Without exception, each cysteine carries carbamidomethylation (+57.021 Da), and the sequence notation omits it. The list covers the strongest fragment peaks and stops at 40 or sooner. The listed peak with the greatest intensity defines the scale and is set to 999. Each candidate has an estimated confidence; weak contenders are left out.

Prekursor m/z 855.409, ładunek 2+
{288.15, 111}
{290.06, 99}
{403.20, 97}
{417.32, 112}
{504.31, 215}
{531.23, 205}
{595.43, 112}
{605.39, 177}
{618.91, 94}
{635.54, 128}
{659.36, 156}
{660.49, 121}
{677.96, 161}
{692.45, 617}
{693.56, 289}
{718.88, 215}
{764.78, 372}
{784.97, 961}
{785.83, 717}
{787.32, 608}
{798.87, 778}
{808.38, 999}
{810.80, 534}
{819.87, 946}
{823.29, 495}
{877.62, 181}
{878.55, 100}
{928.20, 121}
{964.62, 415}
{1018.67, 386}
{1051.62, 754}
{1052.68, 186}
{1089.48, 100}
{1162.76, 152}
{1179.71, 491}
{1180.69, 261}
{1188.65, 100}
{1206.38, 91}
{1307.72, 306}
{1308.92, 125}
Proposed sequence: AAM(ox)LQQSSNASTSELR (0.99)
Calculated monoisotopic mass: 1708.8050 Da
Bonds covered: 12 of 15
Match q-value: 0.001
Measured neutral mass: 1708.803 Da
Peak annotations: 288.15: y2 | 417.32: y3 | 504.31: y4 | 605.39: y5 | 692.45: y6 | 877.62: y8 | 964.62: y9 | 1051.62: y10 | 1179.71: y11 | 1307.72: y12 | 819.87: y15^2 | 290.06: b3 | 403.20: b4 | 531.23: b5 | 659.36: b6 | 1018.67: b10 | 1162.76: y11-NH3 | 1188.65: b12-H2O | 693.56: y6 13C | 878.55: y8 13C | 1052.68: y10 13C | 1180.69: y11 13C | 1308.92: y12 13C

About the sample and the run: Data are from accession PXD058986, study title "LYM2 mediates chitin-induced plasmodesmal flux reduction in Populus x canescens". This sample is of Populus tremula x Populus alba origin. The sample: strain: INRA 717-1B4; material: leaf; extract: chitin bead affinity pull-down, SDS-PAGE gel slice in-gel tryptic digest. Proteins were proteolysed with trypsin. Analysis was carried out on LTQ Orbitrap Velos. Fragment masses are of low resolution, good to about 0.5 m/z.